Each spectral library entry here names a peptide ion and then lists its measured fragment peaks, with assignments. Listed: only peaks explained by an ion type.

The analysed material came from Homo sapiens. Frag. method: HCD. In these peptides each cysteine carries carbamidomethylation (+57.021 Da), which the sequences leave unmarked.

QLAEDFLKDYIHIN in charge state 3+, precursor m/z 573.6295
120.081	68	imm(F)
133.060	50	y1
136.076	19	imm(Y)
173.092	31	int(AE-CO)
201.086	44	int(AE)
214.154	74	a2
223.155	37	int(IH-CO)
224.139	38	b2-H2O
225.123	32	b2-NH3
229.117	22	y2-NH3
246.144	76	y2
251.149	53	int(IH)
263.102	19	int(DF)
316.113	52	int(AED)
383.202	93	y3
392.144	20	int(EDF)
424.214	26	b4-H2O
496.287	28	y4
520.275	29	int(LKDY)
521.762	28	b9-H2O++
529.240	39	int(DYIH)
539.244	100	b5-H2O
567.623	55	parent-H2O+++
603.296	33	b10-H2O++
639.328	40	y10++
639.827	47	y10++ M+1
642.323	38	y5-NH3
659.340	33	y5
686.313	68	b6-H2O
694.842	21	y11-H2O++
695.342	22	y11-NH3++
703.841	35	y11++
728.364	48	b12-H2O++
730.860	20	y12-NH3++
739.369	53	y12++
739.865	62	y12++ M+1
774.375	68	y6
799.396	55	b7-H2O
902.466	44	y7
1015.546	21	y8
Conf.: 99%

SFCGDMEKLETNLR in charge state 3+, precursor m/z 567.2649
120.081	43	imm(F)
133.043	15	imm(C(cam))
158.092	5	y1-NH3
175.119	12	y1
207.112	100	a2
235.107	11	b2
288.202	4	y2
333.085	20	int(CGD)
395.137	2	b3
402.245	4	y3
437.259	2	y7++
489.231	2	y12+++
503.293	16	y4
624.817	4	y10++
632.333	23	y5
653.324	23	y11++
724.337	5	y12-H2O++
724.827	11	y12-NH3++
733.339	62	y12++
745.420	30	y6
873.513	15	y7
1002.565	10	y8
1133.598	5	y9
Conf.: 99%

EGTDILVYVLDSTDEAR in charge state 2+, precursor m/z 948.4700
136.077	9	imm(Y)
175.120	11	y1
227.177	6	int(IL)
229.119	8	int(DI)
246.157	10	y2
270.110	5	b3-H2O
342.204	6	int(DIL)
375.200	14	y3
385.138	27	b4-H2O
387.191	5	int(GTDI)
403.149	22	b4
488.238	16	a5
498.221	26	b5-H2O
516.233	18	b5
601.323	7	a6
611.306	21	b6-H2O
629.318	15	b6
678.308	33	y6
710.380	7	b7-H2O
728.388	9	b7
793.334	30	y7
906.421	48	y8
1005.491	43	y9
1168.555	100	y10
1267.625	55	y11
1380.710	41	y12
Conf.: 99%

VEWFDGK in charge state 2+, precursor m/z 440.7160
120.082	23	imm(F)
129.103	29	y1-H2O
130.087	7	y1-NH3
147.114	9	y1
159.093	35	imm(W)
186.125	14	y2-H2O
187.109	5	y2-NH3
201.125	100	a2
204.136	68	y2
229.120	30	b2
263.104	5	int(FD)
298.120	6	int(EW-H2O)
301.153	8	y3-H2O
302.137	2	y3-NH3
306.162	18	int(WF-CO)
316.131	2	int(EW)
318.146	2	y5-NH3++
319.164	53	y3
320.129	2	int(FDG)
334.157	8	int(WF)
387.207	2	a3
448.223	7	y4-H2O
449.183	6	int(WFD)
466.234	32	y4
634.304	5	y5-H2O
635.287	6	y5-NH3
652.314	67	y5
763.343	12	y6-H2O
781.358	18	y6
Conf.: 99%